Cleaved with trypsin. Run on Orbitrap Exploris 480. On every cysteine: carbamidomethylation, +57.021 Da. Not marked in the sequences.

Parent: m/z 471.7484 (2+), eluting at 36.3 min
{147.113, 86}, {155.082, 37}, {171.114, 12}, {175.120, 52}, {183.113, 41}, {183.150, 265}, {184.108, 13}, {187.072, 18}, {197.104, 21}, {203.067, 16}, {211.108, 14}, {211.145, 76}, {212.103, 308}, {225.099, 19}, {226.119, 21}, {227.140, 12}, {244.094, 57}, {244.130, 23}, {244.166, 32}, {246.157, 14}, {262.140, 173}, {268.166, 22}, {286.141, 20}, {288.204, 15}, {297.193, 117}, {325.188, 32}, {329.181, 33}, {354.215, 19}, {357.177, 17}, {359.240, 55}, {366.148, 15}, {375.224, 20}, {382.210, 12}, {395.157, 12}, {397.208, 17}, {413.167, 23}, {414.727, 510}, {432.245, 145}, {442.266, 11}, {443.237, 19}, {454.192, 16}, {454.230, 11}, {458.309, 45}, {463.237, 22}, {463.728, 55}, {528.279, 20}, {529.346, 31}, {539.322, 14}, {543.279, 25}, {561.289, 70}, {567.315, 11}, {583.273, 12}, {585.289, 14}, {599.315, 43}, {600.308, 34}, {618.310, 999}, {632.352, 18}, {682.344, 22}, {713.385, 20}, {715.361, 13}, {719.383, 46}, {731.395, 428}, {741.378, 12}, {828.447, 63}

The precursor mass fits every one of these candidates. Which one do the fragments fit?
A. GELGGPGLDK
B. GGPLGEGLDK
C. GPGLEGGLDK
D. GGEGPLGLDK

It is B, GGPLGEGLDK. Totals of matched b and y ions: 7 for A, 13 for B, 11 for C and 8 for D.

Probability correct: 0.99
Identified fragments: 147.11 -> y1, 155.08 -> int GP, 171.11 -> int LG, 183.15 -> int PL-CO, 184.11 -> a3, 187.07 -> int GE, 211.15 -> int PL, 212.10 -> b3, 244.09 -> int GEG, 244.13 -> y2-H2O, 262.14 -> y2, 268.17 -> int GPL, 286.14 -> int GLD, 297.19 -> a4, 325.19 -> b4, 354.22 -> a5, 357.18 -> int LGEG, 375.22 -> y3, 382.21 -> b5, 397.21 -> int PLGE, 414.73 -> y8^2, 432.25 -> y4, 443.24 -> y9^2, 454.23 -> int PLGEG, 463.24 -> prec-NH3^2, 543.28 -> y5-H2O, 561.29 -> y5, 567.32 -> int PLGEGL, 618.31 -> y6, 713.39 -> y7-H2O, 731.40 -> y7, 828.45 -> y8